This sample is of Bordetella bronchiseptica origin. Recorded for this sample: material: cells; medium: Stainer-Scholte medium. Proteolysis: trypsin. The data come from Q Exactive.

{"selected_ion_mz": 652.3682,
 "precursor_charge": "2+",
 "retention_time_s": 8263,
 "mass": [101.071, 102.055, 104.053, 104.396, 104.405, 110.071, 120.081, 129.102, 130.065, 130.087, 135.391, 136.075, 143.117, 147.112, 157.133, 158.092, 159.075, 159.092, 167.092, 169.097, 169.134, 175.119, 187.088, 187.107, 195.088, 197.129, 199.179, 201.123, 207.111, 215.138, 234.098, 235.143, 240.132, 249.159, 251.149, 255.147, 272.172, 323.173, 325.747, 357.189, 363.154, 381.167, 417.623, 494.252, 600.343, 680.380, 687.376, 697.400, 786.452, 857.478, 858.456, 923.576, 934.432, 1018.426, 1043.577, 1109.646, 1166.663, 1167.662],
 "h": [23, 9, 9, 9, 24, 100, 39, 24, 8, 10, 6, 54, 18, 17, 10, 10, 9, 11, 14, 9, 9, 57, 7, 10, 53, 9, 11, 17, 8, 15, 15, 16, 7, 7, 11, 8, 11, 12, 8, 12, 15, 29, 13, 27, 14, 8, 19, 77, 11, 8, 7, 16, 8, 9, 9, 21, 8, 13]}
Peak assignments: 110.071 -> H immonium | 697.400 -> y7 | 175.119 -> y1 | 195.088 -> b2 | 381.167 -> b3 | 494.252 -> b4 | 1109.646 -> y10 | 201.123 -> int VT | 923.576 -> y9 | 363.154 -> b3-H2O | 167.092 -> a2 | 600.343 -> y6 | 323.173 -> int PGPA | 357.189 -> int GWL | 159.092 -> W immonium | 158.092 -> y1-NH3 | 169.097 -> int PA | 1166.663 -> y11 | 680.380 -> y7-NH3 | 858.456 -> b8
Likeliest peptide: HGWLIPGPAVTR (firm, 99%)
Mods: none | Bond coverage: 8 of 11 | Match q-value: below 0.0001 | Taxon: Bordetella bronchiseptica
Likely interfering peptide: VYSVAVSGLPSAR, charge 2, m/z 653.36; its peaks: 687.376 -> y7 | 786.452 -> y8 | 857.478 -> y9 | 1043.577 -> y11